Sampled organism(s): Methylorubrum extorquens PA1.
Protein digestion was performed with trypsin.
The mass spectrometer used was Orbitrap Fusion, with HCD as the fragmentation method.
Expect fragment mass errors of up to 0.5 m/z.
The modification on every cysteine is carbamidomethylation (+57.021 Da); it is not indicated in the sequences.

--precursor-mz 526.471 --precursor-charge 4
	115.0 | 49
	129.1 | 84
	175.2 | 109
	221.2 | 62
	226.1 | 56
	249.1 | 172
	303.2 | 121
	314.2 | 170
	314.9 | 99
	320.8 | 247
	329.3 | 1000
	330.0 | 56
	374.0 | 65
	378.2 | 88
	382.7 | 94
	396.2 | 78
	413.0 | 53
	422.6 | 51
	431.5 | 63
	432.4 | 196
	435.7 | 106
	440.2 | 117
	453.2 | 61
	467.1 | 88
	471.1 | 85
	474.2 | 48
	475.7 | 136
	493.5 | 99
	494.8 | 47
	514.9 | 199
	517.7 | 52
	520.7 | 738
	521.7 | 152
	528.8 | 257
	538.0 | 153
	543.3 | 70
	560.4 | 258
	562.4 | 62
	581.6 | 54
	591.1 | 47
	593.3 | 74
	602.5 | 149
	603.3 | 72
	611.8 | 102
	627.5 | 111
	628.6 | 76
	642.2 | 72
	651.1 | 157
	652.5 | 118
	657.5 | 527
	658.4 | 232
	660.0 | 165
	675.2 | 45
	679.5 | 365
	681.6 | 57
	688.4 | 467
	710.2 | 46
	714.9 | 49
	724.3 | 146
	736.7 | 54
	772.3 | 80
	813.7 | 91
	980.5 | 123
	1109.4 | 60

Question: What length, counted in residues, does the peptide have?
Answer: It contains 18 residues.

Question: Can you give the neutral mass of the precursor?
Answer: Using (m/z − 1.00728) × 4, the mass is 2101.855 Da.

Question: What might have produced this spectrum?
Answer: EHEPEHEADEDGAPQEQR
Estimated confidence: high, 99%

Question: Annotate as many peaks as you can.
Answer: 175.2 y1; 249.1 b2-H2O; 303.2 y2; 329.3 y5++; 378.2 b3-H2O; 396.2 b3; 432.4 y3; 493.5 b4; 494.8 y13+++; 528.8 b9-H2O++; 538.0 b9++ or y14+++; 543.3 y4-NH3; 560.4 y4; 602.5 b10++; 651.1 b11-H2O++; 657.5 y5; 658.4 y5 iso1; 660.0 b11++; 679.5 b12-H2O++; 688.4 b12++; 714.9 b13-H2O++; 772.3 b14++

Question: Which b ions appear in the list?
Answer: b3, b4, b10, b11, b12 and b14.

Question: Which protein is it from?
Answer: GTPase Era (era, A0A1P8QUH7), residues 3 to 20.

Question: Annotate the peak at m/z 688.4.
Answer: The identity of the m/z 688.4 peak is b12++: the first 12 residues (EHEPEHEADEDG), charge 2+.